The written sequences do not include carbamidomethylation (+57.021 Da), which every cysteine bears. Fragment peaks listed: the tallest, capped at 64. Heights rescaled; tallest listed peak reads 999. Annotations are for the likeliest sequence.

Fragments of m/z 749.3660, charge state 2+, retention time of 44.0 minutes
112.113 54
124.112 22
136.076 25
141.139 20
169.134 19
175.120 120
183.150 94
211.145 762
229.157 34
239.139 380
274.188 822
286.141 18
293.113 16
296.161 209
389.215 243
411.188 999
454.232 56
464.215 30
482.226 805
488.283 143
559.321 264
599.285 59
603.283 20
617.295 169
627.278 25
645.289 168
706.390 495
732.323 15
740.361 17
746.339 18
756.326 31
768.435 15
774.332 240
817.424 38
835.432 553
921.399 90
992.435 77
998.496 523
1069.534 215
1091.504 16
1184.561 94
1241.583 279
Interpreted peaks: {"y1 +R": 175.120, "y2 +V": 274.188, "y3 +D": 389.215, "y4 +V": 488.283, "y5 +A": 559.321, "y6 +F": 706.390, "y7 +E": 835.432, "y8 +Y": 998.496, "y9 +A": 1069.534, "y10 +D": 1184.561, "y11 +G": 1241.583, "y7-H2O": 817.424, "b2-H2O": 239.139, "b3-H2O": 296.161, "b4-H2O": 411.188, "b5-H2O": 482.226, "b6-H2O": 645.289, "b7-H2O": 774.332, "b8-H2O": 921.399, "b9-H2O": 992.435, "b10-H2O": 1091.504, "a2": 229.157, "precursor-H2O²⁺": 740.361, "internal-LGD": 286.141, "internal-YE": 293.113, "Y immonium": 136.076}
Rank 1: (ac)-TLGDAYEFAVDVR - 0.99
Modified residues: acetylation on the N-terminus
Formula: C67H100N16O23
Monoisotopic mass: 1496.7147 Da
Mass error: +1.8 ppm
Bond coverage: 11 of 12
Protein match: Heat shock protein beta-7 (HSPB7, Q9UBY9)
Protein positions: 77-89
Protein's organism: Homo sapiens
Measured neutral mass: 1496.717 Da

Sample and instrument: The sample was sourced from Homo sapiens. Proteolysis was carried out with trypsin. Peptides were fragmented with HCD.